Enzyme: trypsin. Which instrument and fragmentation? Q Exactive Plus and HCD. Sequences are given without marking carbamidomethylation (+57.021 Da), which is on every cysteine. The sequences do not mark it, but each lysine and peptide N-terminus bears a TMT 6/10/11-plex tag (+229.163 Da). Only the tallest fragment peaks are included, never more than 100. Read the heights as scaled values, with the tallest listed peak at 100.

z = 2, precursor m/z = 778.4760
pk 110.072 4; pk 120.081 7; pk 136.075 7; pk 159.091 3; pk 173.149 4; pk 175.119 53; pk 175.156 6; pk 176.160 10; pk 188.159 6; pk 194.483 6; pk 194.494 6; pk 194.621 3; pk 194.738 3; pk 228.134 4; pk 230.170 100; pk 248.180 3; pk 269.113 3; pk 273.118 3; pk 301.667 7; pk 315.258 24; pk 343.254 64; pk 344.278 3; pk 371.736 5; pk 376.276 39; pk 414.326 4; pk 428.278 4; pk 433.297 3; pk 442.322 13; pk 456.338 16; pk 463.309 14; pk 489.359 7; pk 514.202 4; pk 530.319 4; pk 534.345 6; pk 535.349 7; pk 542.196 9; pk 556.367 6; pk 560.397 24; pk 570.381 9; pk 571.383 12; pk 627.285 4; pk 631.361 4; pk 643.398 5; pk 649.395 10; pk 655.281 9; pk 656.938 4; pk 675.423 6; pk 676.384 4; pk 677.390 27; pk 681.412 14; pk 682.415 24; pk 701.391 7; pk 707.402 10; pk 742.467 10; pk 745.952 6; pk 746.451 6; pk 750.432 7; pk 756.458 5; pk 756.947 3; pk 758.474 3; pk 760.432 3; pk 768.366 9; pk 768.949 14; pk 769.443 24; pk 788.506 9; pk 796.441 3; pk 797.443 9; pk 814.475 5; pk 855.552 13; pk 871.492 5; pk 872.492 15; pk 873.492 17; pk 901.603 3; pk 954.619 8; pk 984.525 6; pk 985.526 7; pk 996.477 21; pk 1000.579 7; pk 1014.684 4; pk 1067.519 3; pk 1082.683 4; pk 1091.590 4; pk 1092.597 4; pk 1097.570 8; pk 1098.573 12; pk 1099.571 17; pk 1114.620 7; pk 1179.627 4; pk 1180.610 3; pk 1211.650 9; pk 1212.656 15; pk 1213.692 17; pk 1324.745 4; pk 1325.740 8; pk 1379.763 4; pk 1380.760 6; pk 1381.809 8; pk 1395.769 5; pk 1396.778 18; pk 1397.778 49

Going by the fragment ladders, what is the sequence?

The precursor ion at m/z 778.4760 carries charge 2+, so its neutral mass is 1554.937 Da.

y series, C-terminal end first, starting from the mass of water plus a proton (19.018):
y1 175.119: +156.101 = R
y(n) 701.391: +526.272 = residues not identified by this step
y(n) 814.475: +113.084 = L/I
y(n) 1000.579: +186.104 = tentatively S + V, order unknown
y(n) 1114.620: +114.041 = N
y(n) 1213.692: +99.072 = V
Delta mass, final y ion to intact peptide (MH+): 342.25 = L/I with the terminal +229.16

For the b series, read from the N-terminus and start from a proton (1.007):
b1 343.254: +342.247 = L/I with the terminal +229.16
b2 442.322: +99.068 = V
b3 556.367: +114.045 = N
b4 643.398: +87.031 = S
b5 742.467: +99.069 = V
b6 855.552: +113.085 = L/I
b7 954.619: +99.067 = V
b8 1082.683: +128.064 = Q

Given the precursor mass, the b ion at 1082.683 and the y ion at 175.119 break bonds that are 299.15 apart: tentatively L/I + W, order unknown

Partial sequence: LVNSVLVQ[299.15 Da]R. Each L may be isoleucine.

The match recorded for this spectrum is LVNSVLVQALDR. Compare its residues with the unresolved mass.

299.15 = ALD (calculated 299.148)
Its calculated mass is 1554.930 Da, and the precursor gives 1554.937.

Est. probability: 99%
Ion assignments:
m/z 175.12: y1
m/z 701.39: y6
m/z 814.48: y7
m/z 1000.58: y9
m/z 1114.62: y10
m/z 1213.69: y11
m/z 343.25: b1
m/z 442.32: b2
m/z 556.37: b3
m/z 643.40: b4
m/z 742.47: b5
m/z 855.55: b6
m/z 954.62: b7
m/z 1082.68: b8
m/z 1381.81: b11
m/z 273.12: y2-17
m/z 797.44: y7-17
m/z 315.26: a1
m/z 414.33: a2
m/z 230.17: intact tag